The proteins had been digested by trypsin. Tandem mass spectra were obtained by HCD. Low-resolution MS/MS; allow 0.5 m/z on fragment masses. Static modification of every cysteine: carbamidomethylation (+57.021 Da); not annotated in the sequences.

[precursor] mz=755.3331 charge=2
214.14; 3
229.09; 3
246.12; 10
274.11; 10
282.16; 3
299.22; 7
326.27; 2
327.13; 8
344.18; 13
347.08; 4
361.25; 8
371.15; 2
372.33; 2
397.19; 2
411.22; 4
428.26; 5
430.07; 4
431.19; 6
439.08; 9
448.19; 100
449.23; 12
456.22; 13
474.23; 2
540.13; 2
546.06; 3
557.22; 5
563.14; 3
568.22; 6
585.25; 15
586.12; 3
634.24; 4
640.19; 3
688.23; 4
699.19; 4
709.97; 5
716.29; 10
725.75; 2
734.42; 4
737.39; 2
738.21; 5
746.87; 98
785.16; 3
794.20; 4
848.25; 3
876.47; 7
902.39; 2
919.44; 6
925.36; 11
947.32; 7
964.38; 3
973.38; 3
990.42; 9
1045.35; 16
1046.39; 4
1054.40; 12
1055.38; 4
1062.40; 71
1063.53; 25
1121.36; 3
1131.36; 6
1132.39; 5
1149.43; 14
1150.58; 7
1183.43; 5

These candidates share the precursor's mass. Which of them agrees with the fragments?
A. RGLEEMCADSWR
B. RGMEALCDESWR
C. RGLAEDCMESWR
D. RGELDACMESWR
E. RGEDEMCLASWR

A
The counts of b and y ions that match are 20 for A, 6 for B, 7 for C, 7 for D and 6 for E.

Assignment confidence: 99%
Peak annotations: y(2) = 361.25; y(3) = 448.19; y(4) = 563.14; y(5) = 634.24; y(6) = 794.20; y(7) = 925.36; y(8) = 1054.40; y(9) = 1183.43; b(2) = 214.14; b(3) = 327.13; b(4) = 456.22; b(5) = 585.25; b(6) = 716.29; b(7) = 876.47; b(8) = 947.32; b(9) = 1062.40; b(10) = 1149.43; y(2)-NH3 = 344.18; y(3)-NH3 = 431.19; b(5)-NH3 = 568.22; b(6)-NH3 = 699.19; b(9)-NH3 = 1045.35; b(10)-H2O = 1131.36; a(3) = 299.22; a(4) = 428.26; a(5) = 557.22; b(4)-NH3 or b(7)++ = 439.08; y(3) iso1 = 449.23; b(5) iso1 = 586.12; b(9)-NH3 iso1 = 1046.39; y(8) iso1 = 1055.38; b(9) iso1 = 1063.53; b(10) iso1 = 1150.58